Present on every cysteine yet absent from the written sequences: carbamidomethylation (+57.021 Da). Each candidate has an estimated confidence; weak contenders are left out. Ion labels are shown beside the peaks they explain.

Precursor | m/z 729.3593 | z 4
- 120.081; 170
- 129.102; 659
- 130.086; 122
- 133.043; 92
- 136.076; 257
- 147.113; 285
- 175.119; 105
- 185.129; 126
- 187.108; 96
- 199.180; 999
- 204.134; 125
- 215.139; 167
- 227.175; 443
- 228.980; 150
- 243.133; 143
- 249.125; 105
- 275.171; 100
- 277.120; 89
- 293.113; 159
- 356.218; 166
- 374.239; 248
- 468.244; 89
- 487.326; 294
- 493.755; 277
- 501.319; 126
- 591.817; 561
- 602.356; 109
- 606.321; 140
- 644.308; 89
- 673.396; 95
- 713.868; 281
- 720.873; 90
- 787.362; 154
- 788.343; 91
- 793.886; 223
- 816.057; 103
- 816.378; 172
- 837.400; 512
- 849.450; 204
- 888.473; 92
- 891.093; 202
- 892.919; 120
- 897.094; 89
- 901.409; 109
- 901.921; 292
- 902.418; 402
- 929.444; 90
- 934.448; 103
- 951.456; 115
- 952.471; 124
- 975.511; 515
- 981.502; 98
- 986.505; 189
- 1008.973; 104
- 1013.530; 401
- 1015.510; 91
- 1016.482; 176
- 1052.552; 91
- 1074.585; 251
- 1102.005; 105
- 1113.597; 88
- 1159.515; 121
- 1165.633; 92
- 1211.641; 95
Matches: unknown
Measured neutral mass: 2913.408 Da

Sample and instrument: Experimental condition: organism: Metallosphaera javensis and Candidatus Micrarchaeota ARM-1; material: whole cells; treatment: co-culture with symbiont ARM-1. Protease used: trypsin. Instrument: Orbitrap Exploris 480 (fragmentation by HCD).